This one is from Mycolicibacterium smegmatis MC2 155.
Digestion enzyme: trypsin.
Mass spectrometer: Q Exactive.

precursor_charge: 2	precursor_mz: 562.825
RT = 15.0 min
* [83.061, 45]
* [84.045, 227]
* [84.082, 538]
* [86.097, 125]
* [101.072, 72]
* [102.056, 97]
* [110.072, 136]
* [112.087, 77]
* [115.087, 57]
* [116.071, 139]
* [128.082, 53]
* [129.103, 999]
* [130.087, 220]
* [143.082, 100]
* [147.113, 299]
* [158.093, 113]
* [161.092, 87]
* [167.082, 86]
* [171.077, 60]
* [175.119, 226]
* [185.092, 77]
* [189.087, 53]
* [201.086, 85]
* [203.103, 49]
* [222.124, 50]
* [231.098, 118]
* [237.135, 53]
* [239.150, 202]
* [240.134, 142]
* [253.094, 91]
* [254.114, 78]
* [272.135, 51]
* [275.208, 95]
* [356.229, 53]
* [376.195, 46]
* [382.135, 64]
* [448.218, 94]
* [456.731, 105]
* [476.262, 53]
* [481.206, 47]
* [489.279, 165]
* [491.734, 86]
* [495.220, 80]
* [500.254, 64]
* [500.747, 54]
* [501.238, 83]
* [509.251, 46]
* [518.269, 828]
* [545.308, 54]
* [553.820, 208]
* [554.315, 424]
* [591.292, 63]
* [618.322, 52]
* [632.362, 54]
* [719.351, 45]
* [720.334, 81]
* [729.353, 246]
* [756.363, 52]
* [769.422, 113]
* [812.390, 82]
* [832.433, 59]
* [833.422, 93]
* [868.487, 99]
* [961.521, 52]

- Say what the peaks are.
  y1 +K at 147.113; y2 +K at 275.208; y5 +DEL at 632.362; y6 +H at 769.422; y7 +V at 868.487; b3 +QKV at 356.229; y1-H2O at 129.103; y1-NH3 at 130.087; b2-H2O at 239.150; b2-NH3 at 240.134; b4-NH3 at 476.262; b5-NH3 at 591.292; b6-H2O at 719.351; b6-NH3 at 720.334; b7-H2O at 832.433; b7-NH3 at 833.422; a1 at 101.072; prec-H2O²⁺ at 553.820; prec-NH3²⁺ at 554.315; int(HDE) at 382.135; int(VHDE) at 481.206; int(HDEL) at 495.220; E-H2O immonium at 84.045; K-NH3 immonium at 84.082; L/I immonium at 86.097; E immonium at 102.056; H immonium at 110.072

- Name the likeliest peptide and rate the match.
  QKVHDELKK
Estimated confidence: 0.99
Runners-up: none